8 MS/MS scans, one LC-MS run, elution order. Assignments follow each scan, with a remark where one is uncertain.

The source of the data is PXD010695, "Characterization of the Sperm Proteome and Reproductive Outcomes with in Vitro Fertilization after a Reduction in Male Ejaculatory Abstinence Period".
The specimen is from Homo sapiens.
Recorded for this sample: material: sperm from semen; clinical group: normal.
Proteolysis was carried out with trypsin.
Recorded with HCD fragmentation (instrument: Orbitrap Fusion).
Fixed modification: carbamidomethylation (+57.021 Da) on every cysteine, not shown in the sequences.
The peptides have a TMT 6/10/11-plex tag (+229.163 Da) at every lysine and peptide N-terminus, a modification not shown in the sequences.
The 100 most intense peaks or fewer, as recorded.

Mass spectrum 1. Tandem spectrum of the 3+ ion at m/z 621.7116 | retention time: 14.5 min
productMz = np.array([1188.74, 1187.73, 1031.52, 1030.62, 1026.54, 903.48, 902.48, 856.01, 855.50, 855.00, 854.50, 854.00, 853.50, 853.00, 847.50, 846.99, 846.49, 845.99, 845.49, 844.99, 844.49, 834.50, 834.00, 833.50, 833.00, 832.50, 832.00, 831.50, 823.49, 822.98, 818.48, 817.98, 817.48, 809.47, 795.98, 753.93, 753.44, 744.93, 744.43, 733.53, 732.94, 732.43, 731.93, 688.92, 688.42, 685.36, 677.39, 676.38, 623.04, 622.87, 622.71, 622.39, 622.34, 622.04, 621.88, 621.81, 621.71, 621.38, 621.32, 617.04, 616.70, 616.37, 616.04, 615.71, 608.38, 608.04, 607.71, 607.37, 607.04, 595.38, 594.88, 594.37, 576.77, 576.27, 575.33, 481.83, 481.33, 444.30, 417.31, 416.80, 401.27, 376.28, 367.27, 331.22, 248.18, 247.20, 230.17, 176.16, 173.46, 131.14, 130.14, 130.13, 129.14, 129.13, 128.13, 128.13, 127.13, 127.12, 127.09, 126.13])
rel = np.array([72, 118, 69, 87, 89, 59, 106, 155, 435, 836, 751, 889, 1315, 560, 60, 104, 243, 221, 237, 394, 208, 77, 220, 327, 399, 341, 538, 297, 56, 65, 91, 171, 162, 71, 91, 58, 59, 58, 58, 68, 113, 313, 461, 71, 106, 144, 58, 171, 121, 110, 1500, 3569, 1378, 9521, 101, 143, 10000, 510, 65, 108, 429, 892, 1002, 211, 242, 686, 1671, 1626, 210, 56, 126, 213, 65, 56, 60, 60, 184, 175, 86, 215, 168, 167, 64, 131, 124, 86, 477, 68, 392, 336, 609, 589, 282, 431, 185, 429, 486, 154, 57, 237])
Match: unknown

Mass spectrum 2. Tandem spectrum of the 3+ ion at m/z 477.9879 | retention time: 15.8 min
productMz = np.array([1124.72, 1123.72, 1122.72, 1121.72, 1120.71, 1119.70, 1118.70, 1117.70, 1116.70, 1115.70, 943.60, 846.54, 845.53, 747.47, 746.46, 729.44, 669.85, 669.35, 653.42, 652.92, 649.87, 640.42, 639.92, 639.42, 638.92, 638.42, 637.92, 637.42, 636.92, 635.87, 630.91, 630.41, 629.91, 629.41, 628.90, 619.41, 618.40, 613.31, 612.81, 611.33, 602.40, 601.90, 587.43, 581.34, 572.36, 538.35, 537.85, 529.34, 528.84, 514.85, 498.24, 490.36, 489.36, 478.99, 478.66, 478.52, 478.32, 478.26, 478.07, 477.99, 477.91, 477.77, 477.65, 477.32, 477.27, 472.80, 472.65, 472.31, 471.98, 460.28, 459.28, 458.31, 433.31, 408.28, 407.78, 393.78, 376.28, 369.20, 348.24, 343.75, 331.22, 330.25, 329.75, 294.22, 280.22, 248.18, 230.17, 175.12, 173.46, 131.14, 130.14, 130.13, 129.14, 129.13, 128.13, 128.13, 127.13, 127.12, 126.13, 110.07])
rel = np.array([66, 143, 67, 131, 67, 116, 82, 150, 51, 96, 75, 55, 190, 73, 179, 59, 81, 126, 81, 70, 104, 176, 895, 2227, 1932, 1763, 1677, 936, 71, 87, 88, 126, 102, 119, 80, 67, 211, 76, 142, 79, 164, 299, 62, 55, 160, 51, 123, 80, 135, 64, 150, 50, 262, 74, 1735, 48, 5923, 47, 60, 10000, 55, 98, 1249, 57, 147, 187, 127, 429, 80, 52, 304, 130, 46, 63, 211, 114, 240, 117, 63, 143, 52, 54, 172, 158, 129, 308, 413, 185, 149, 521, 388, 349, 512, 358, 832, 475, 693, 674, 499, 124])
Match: unknown

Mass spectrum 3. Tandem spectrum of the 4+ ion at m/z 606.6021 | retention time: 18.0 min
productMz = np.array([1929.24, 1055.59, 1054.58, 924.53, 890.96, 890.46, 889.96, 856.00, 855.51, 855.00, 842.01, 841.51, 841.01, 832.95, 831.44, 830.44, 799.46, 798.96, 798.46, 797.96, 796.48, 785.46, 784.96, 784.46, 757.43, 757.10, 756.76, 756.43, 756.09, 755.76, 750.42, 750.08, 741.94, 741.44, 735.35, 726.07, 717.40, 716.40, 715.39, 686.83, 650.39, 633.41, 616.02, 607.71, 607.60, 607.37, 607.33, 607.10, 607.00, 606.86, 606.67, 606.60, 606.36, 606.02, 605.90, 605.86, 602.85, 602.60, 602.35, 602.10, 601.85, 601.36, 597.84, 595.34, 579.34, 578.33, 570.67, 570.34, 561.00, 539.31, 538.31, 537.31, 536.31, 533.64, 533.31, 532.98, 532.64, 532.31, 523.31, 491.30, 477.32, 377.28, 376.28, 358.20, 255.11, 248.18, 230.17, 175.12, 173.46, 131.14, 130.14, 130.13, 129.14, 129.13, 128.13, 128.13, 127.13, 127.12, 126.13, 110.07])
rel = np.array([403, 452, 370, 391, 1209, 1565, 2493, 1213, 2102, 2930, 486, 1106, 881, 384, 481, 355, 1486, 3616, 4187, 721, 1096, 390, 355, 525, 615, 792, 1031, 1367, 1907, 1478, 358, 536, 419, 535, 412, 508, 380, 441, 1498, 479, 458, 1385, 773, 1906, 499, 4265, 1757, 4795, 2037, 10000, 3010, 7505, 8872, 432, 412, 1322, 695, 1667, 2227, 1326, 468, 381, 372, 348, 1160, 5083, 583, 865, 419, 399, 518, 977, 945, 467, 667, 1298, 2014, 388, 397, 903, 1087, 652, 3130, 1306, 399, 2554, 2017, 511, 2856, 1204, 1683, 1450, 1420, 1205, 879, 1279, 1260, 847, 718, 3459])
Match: unassigned

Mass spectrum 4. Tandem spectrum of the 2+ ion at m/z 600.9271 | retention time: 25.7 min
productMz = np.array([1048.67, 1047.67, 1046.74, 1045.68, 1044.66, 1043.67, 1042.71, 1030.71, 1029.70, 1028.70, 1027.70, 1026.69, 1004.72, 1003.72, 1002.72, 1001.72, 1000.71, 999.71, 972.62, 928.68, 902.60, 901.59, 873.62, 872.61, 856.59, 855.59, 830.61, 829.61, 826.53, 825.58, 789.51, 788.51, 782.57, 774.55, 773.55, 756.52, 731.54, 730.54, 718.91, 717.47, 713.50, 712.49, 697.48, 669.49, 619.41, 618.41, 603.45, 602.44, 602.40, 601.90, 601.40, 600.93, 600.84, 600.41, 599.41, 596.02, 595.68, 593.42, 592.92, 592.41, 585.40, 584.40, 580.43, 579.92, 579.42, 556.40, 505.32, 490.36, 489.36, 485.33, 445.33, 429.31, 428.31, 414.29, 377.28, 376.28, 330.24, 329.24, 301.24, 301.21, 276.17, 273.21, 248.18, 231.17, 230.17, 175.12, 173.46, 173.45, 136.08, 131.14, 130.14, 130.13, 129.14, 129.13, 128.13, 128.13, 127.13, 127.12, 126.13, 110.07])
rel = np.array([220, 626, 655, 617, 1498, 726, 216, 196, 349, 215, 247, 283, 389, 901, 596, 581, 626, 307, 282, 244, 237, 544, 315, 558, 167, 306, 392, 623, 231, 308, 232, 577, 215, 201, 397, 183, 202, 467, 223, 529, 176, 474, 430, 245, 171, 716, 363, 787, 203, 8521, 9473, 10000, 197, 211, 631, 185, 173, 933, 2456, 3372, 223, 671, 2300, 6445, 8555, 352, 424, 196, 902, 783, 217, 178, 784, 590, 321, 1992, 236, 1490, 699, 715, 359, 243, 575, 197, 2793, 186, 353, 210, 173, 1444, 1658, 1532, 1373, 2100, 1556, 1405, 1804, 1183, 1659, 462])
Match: unidentified
A peptide near this m/z would explain some peaks: ALAVLEK (2+, m/z 601.40): 376.28 y1; 414.29 b2; 485.33 b3; 505.32 y2; 584.40 b4; 618.41 y3; 697.48 b5; 717.47 y4; 788.51 y5; 826.53 b6; 901.59 y6

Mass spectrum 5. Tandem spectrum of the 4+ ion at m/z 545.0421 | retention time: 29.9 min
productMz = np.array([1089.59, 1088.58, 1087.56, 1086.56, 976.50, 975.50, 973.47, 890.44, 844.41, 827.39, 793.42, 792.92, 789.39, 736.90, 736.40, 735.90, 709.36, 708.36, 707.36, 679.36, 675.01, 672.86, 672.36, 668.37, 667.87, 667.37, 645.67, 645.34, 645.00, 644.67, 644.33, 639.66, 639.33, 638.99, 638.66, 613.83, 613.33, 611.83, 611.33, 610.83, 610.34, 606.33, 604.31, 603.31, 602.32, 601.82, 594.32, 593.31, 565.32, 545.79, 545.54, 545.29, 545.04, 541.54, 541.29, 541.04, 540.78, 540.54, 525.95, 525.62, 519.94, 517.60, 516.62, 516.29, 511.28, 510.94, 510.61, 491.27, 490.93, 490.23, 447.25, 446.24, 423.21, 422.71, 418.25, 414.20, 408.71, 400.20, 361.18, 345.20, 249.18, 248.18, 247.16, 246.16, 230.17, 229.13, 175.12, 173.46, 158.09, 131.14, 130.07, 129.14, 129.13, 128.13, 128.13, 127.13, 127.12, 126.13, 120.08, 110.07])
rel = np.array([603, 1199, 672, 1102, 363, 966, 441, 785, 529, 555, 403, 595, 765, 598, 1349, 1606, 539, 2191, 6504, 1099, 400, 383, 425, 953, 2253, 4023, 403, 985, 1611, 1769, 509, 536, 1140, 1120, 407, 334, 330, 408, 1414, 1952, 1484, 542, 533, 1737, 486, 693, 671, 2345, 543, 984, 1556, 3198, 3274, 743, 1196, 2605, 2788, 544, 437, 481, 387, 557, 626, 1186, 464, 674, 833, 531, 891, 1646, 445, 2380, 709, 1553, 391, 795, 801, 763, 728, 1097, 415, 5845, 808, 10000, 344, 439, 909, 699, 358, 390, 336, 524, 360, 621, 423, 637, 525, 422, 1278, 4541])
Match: not identified

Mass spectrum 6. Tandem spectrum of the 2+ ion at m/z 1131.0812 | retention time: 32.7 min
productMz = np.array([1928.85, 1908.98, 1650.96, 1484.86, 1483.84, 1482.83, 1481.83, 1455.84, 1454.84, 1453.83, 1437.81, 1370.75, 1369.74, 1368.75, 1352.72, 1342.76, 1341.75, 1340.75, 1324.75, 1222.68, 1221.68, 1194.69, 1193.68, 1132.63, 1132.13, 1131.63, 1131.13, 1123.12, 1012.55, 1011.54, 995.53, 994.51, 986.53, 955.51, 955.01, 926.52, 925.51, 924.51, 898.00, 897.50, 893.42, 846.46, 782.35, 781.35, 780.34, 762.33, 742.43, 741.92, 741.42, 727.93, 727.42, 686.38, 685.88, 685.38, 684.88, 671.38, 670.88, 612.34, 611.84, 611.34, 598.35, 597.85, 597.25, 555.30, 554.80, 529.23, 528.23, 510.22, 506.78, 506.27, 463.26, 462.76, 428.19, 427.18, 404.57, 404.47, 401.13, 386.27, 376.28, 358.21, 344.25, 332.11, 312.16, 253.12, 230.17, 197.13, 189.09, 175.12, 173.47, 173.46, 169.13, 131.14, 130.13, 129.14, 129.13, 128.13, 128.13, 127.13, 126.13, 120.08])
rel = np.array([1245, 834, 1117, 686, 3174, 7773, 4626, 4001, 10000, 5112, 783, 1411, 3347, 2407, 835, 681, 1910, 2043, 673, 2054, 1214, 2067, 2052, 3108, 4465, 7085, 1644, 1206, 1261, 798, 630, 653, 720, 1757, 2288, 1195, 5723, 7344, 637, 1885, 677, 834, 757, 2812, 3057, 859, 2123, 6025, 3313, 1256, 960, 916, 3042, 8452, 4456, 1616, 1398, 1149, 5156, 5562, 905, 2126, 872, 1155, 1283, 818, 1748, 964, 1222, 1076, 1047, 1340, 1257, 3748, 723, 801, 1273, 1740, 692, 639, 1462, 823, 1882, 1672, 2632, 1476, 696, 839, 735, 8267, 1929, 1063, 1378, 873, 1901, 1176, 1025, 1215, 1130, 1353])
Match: unidentified

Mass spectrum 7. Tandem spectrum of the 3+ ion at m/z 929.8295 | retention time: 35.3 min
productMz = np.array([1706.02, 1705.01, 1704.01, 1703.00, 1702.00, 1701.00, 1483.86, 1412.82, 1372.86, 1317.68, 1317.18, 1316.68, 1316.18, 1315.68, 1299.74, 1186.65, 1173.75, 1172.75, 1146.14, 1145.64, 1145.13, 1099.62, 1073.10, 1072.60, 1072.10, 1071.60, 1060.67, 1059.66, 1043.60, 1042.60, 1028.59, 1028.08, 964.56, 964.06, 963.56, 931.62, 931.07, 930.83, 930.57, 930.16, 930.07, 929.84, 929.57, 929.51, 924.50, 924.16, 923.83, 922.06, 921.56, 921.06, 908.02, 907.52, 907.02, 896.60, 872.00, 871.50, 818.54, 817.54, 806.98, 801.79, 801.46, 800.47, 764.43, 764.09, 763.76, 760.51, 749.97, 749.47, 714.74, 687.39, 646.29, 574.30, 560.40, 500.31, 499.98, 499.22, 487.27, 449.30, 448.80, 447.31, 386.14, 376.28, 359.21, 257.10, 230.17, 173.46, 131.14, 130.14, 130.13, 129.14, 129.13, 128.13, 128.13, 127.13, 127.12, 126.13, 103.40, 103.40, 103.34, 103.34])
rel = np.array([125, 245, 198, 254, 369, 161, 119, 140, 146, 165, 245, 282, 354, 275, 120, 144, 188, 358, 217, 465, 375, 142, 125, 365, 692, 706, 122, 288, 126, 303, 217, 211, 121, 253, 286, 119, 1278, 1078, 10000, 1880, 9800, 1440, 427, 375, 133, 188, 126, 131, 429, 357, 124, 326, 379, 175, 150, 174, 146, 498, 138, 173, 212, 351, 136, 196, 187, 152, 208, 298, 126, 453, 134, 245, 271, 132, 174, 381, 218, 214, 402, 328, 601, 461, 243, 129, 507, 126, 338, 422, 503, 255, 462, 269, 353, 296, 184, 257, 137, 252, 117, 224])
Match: no peptide assigned

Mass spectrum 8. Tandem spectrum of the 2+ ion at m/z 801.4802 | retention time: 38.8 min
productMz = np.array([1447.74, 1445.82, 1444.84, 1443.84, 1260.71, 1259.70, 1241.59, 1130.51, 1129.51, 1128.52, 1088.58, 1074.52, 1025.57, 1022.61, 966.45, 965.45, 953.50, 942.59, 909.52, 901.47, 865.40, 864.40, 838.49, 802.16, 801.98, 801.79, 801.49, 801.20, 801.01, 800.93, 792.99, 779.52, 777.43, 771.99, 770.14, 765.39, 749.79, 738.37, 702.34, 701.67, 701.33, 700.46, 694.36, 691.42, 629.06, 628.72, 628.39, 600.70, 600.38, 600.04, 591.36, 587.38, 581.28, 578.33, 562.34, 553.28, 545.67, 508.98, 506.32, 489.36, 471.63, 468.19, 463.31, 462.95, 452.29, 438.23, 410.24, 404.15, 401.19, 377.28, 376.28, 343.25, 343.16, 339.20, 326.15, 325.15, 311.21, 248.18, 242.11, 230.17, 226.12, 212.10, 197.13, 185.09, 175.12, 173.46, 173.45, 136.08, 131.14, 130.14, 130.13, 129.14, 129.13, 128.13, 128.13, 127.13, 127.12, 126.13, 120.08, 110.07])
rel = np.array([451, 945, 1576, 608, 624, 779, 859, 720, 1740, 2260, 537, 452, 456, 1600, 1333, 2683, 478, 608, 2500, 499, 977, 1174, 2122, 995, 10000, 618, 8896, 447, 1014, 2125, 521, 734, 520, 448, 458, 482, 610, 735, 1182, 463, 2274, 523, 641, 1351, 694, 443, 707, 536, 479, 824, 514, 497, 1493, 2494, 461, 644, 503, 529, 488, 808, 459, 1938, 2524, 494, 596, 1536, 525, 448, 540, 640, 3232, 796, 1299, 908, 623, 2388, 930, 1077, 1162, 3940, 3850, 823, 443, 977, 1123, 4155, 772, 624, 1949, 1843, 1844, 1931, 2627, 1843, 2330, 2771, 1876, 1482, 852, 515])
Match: LMLLLEVISGER
Chance of being right: 0.50
Could also be: another sequence or form (0.50)
Fragment annotation: 126.13 tag reporter; 127.12 tag reporter; 127.13 tag reporter; 128.13 tag reporter; 128.13 tag reporter; 129.13 tag reporter; 129.14 tag reporter; 130.13 tag reporter; 130.14 tag reporter; 131.14 tag reporter; 175.12 y1; 230.17 cleaved tag; 343.25 b1; 587.38 b3; 700.46 b4; 942.59 b6; 1259.70 y11; 1260.71 y11 isotope